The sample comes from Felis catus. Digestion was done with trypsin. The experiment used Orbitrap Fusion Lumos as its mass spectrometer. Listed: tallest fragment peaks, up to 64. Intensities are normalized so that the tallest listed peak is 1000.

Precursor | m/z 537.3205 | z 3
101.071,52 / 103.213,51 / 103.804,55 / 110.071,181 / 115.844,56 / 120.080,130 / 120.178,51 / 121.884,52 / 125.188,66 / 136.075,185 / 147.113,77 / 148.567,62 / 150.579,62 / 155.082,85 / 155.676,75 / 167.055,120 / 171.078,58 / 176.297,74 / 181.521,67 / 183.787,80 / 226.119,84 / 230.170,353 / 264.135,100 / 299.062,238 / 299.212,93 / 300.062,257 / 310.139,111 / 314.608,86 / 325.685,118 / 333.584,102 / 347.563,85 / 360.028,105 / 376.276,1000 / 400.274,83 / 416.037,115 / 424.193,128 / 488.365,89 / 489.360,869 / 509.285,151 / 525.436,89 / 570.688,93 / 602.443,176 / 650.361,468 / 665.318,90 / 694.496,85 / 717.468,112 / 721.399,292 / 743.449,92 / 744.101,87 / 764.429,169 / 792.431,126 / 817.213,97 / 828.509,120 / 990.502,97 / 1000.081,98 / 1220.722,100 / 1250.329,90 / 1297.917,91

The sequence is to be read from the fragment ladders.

The precursor, m/z 537.3205 with charge state 3+, has neutral mass 1608.940 Da.

y ions, from the C-terminus, starting at water plus a proton (19.018):
y1 376.276: +357.258 = K(+229.16)
y2 489.360: +113.084 = L/I
y3 602.443: +113.083 = L/I
y4 717.468: +115.025 = D
From the last y ion to the whole peptide (MH+): 892.48 = an open gap

The b ions, taken from the N-terminus, build up from a proton (1.007):
b? 424.193: +423.186 = an open gap
b? 650.361: +226.168 = tentatively L/I + L/I
b? 721.399: +71.038 = A
b? 792.431: +71.032 = A

The complement of y 717.468 lies 101.06 from b 792.431: T

Reading, N- to C-terminus: [gap 423.186][gap 226.168]AATDLLK(tmt) (unresolved stretches are given as masses). Any L could be I.

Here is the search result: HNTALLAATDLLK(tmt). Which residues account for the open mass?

The gap of 423.186 is HNTA, calculated 423.187.
The gap of 226.168 is LL, calculated 226.168.
The peptide's calculated mass is 1608.940 Da.

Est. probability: 99%
Ion assignments:
- immonium H, 110.071
- intact tag, 230.170
- b6++, 325.685
- y1, 376.276
- b4, 424.193
- y2, 489.360
- y3, 602.443
- b6, 650.361
- y4, 717.468
- b7, 721.399
- b8, 792.431
- b10-H2O, 990.502